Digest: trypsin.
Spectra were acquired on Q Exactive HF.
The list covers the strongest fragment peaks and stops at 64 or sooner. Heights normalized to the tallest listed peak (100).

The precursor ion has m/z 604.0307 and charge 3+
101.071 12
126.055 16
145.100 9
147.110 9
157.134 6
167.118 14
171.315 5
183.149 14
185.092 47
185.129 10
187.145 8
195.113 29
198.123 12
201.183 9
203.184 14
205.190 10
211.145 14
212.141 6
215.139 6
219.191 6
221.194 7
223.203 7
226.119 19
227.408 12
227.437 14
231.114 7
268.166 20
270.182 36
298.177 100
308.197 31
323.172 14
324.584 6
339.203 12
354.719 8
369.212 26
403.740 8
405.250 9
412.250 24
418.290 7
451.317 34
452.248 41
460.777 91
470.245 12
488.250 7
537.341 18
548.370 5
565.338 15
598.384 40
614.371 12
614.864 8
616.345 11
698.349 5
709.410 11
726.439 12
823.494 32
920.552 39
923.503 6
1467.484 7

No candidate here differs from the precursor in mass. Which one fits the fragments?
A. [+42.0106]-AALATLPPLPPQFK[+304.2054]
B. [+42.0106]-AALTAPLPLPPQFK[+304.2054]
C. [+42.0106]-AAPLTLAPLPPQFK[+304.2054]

Choice A, [+42.0106]-AALATLPPLPPQFK[+304.2054]. Ion matches (b and y): 11 for A, 9 for B and 8 for C.

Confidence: near certain, 99%
Assigned peaks:
m/z 101.071: immonium Q
m/z 157.134: int(AL-CO)
m/z 167.118: int(PP-CO)
m/z 183.149: int(LP-CO)
m/z 185.092: b2
m/z 185.129: int(AL)
m/z 187.145: int(TL-CO)
m/z 195.113: int(PP)
m/z 198.123: int(PQ-CO)
m/z 211.145: int(LP)
m/z 215.139: int(TL)
m/z 226.119: int(PQ)
m/z 270.182: a3
m/z 298.177: b3
m/z 308.197: int(LPP)
m/z 323.172: int(PPQ)
m/z 369.212: b4
m/z 403.740: y4-NH3++
m/z 405.250: int(PPLP)
m/z 412.250: y4++
m/z 451.317: y1
m/z 452.248: b5-H2O
m/z 460.777: y5++
m/z 565.338: b6-H2O
m/z 598.384: y2
m/z 614.371: y8++
m/z 709.410: y3-NH3
m/z 726.439: y3
m/z 823.494: y4
m/z 920.552: y5